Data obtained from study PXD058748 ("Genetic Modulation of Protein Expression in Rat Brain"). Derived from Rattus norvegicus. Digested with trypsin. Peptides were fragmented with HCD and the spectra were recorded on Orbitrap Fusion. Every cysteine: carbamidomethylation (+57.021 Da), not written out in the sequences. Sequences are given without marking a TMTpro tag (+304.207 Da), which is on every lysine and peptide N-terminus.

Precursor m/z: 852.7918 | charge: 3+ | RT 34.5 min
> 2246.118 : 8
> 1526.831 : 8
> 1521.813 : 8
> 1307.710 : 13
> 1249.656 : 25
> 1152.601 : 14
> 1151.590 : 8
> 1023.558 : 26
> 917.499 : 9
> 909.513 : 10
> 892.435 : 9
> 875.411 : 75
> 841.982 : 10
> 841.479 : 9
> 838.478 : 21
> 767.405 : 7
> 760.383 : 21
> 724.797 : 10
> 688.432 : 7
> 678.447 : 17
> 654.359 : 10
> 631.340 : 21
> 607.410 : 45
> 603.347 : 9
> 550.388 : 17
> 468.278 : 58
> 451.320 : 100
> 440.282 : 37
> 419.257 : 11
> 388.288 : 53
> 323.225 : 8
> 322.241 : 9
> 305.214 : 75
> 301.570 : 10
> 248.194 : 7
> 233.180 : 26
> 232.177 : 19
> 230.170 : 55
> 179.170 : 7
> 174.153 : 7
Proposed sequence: YYEDKPEGGACAGVK [0.99]
PTMs: only the fixed ones | Elemental formula: C95[13C]21H181N21[15N]6O34S | Calculated mass: 2555.3512 Da | Intensity explained: 69% | Cleavages seen: 13 of 14 | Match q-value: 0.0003 | Taxon: Rattus norvegicus | Precursor neutral mass: 2555.354 Da | Stretches of unproven order: none
Peaks accounted for: y1 = 451.32, b4 = 875.41, tag ion = 305.21, b1 = 468.28, y3 = 607.41, a1 = 440.28, y8 = 1023.56, y10 = 1249.66, b3 = 760.38, b2 = 631.34, y5 = 838.48, y2 = 550.39, y4 = 678.45, y9 = 1152.60, b5 = 1307.71, y11++ isotope = 841.98, y6 = 909.51, b5++ = 654.36, y11++ = 841.48, a2 = 603.35, b7++ = 767.41